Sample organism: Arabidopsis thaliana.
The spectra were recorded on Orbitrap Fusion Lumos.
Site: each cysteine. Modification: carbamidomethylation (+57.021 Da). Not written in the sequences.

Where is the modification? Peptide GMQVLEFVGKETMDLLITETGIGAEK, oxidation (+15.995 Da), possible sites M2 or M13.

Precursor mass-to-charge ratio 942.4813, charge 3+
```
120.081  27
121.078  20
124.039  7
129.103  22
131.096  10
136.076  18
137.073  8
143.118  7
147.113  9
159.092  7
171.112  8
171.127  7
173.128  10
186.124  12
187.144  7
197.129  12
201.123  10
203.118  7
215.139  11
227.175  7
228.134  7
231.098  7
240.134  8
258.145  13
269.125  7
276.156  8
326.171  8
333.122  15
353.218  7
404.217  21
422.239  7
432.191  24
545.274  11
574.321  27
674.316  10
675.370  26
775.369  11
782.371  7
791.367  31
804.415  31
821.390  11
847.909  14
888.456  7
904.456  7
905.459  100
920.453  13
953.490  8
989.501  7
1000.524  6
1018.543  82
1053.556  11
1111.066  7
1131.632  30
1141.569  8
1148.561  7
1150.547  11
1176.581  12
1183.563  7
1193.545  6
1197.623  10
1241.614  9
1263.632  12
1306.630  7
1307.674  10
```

The site is M2, that is, GM[+15.9949]QVLEFVGKETMDLLITETGIGAEK. The signal assigned to b3 at 333.122, b4 at 432.191 and b8 at 920.453 is compatible with M2 and not with M13.

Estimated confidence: firm, 99%
Peak annotations: 147.113 y1, 276.156 y2, 404.217 y4, 574.321 y6, 675.370 y7, 804.415 y8, 905.459 y9, 1018.543 y10, 1131.632 y11, 953.490 y18^2+, 1197.623 y22^2+, 333.122 b3, 432.191 b4, 545.274 b5, 674.316 b6, 821.390 b7, 920.453 b8, 791.367 b14^2+, 847.909 b15^2+, 904.456 b16^2+, 129.103 y1-H2O, 258.145 y2-H2O, 1000.524 y10-H2O, 269.125 b3-CH4SO, 782.371 b14-H2O^2+, 143.118 int GI-CO, 171.112 int GI, 186.124 int GK, 187.144 int IT-CO, 197.129 int IT-H2O, 215.139 int IT, 227.175 int LL, 228.134 int QV, 231.098 int ET, 120.081 imm. F